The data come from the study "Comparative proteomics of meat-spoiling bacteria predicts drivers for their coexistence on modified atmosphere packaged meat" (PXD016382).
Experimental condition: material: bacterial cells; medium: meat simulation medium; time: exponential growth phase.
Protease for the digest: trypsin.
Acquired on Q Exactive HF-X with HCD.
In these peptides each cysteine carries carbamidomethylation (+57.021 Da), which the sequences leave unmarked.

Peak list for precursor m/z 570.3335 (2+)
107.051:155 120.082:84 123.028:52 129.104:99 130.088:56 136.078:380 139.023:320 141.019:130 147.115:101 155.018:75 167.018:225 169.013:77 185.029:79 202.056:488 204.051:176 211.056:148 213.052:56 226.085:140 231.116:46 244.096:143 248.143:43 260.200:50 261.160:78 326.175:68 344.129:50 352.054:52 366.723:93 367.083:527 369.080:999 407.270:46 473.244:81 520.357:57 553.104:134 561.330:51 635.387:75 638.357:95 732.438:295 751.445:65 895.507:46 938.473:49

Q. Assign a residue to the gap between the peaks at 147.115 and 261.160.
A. The spacing of 114.045 matches asparagine (N), whose residue mass is 114.043.

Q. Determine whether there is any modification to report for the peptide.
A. Nope.

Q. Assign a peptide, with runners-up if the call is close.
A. QFIIYTLNK
Est. probability: 99%

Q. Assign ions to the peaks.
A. 120.082 (imm F); 130.088 (y1-NH3); 136.078 (imm Y); 147.115 (y1); 248.143 (a2); 261.160 (y2); 561.330 (prec-H2O(2+)); 638.357 (y5); 751.445 (y6)

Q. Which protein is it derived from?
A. Ribonuclease P protein component (rnpA, A0AAW9JYP3, Carnobacterium maltaromaticum), residues 27 to 35.

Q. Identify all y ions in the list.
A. y1, y2, y5 and y6.

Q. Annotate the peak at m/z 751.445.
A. The ion y6 gives the peak at m/z 751.445; it corresponds to the last 6 residues (IYTLNK), charge 1+.

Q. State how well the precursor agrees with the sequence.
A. Error in ppm: +12.1 (calculated m/z 570.3266).